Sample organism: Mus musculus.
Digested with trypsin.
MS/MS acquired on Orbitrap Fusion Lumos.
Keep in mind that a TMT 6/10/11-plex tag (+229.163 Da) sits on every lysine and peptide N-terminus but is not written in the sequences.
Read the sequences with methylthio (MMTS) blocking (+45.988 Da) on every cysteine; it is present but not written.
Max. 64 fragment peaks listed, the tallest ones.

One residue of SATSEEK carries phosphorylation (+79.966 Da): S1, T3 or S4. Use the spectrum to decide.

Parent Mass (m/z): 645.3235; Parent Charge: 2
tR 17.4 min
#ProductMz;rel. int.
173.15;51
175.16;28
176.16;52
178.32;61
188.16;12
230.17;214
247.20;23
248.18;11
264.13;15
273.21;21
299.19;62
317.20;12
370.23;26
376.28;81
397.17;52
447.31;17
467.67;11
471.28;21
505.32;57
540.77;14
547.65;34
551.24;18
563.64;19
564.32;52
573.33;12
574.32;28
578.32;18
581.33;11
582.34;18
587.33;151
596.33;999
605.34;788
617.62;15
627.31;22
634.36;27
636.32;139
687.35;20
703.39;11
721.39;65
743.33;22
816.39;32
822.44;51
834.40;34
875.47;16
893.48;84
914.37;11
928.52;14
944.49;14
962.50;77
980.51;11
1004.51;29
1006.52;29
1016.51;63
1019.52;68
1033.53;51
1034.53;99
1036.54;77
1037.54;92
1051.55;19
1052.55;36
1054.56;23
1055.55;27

The site is S1: S[Phospho]ATSEEK. The signal assigned to b1 at 397.17, y5 at 822.44 and y6 at 893.48 is compatible with S1 and not with T3. b1 at 397.17, y4 at 721.39 and y6 at 893.48 can be explained by S1 but not by S4.

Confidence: 0.99
Labelled peaks: 376.28 y1, 505.32 y2, 634.36 y3, 721.39 y4, 822.44 y5, 893.48 y6, 397.17 b1, 914.37 b6, 703.39 y4-H2O, 875.47 y6-H2O, 370.23 b2-H3PO4, 471.28 b3-H3PO4, 551.24 b3-H2O, 687.35 b5-H3PO4, 816.39 b6-H3PO4, 596.33 prec-H3PO4++, 636.32 prec-H2O++, 230.17 cleaved tag